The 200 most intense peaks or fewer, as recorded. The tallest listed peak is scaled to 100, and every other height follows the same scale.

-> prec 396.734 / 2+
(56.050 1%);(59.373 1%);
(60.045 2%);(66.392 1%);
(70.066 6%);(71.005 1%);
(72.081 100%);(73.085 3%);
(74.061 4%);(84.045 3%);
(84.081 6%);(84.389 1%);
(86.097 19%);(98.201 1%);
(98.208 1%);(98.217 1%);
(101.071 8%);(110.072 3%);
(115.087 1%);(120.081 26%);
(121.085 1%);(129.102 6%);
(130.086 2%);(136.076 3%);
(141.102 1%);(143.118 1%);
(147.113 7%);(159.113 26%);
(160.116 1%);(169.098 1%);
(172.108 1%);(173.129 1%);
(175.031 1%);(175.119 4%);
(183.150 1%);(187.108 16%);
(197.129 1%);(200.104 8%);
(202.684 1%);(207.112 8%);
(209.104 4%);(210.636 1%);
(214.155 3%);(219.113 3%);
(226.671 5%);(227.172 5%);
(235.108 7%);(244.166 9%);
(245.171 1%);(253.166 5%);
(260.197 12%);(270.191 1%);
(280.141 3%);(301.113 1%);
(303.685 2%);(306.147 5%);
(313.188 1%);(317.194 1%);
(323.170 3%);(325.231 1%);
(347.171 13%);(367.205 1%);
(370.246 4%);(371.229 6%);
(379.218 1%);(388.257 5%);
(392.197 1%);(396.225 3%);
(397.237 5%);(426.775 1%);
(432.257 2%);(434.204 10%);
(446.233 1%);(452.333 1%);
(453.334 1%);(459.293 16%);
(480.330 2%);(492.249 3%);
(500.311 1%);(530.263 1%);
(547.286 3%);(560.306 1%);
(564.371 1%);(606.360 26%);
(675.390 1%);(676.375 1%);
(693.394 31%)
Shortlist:
- VSFAQIK: 99%
Modified residues: none | Chemical formula: C37H61N9O10 | Calculated monoisotopic mass: 791.4541 Da | Share of listed intensity explained: 79% | Bond coverage: 6 of 6 | Protein match: Copper acquisition factor BIM1-like domain-containing protein (SMACR_00537, A0A8S8ZZJ9) | Protein positions: 168-174 | Neutral mass: 791.453 Da
Assigned peaks: 60.045 S immonium, 72.081 V immonium, 73.085 V immonium 13C, 84.045 Q-NH3 immonium, 84.081 K-NH3 immonium, 86.097 L/I immonium, 101.071 Q immonium, 120.081 F immonium, 121.085 F immonium 13C, 129.102 y1-H2O, 130.086 y1-NH3, 147.113 y1, 159.113 a2, 160.116 a2 13C, 169.098 b2-H2O, 172.108 AQ-CO internal, 187.108 b2, 200.104 AQ internal, 207.112 SF-CO internal, 219.113 FA internal, 235.108 SF internal, 260.197 y2, 303.685 y5^2+, 306.147 SFA internal, 313.188 AQI internal, 347.171 FAQ internal, 370.246 y3-H2O, 371.229 y3-NH3, 388.257 y3, 434.204 SFAQ internal, 459.293 y4, 606.360 y5, 675.390 y6-H2O, 693.394 y6

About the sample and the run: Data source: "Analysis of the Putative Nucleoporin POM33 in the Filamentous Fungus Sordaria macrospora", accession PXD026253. Biological source: Sordaria macrospora. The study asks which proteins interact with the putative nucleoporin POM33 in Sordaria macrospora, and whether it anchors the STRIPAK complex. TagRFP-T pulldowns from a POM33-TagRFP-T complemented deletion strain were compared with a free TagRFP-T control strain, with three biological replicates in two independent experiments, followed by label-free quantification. Sample details: material: mycelium; medium: biomalt maize medium (BMM), liquid; time: 3 days growth; extract: anti-TagRFP-T pulldown, in-gel tryptic digest. Protein digestion was performed with trypsin. Instrument for these spectra: Q Exactive HF. The software merged each recognised isotope cluster into one peak at charge 1.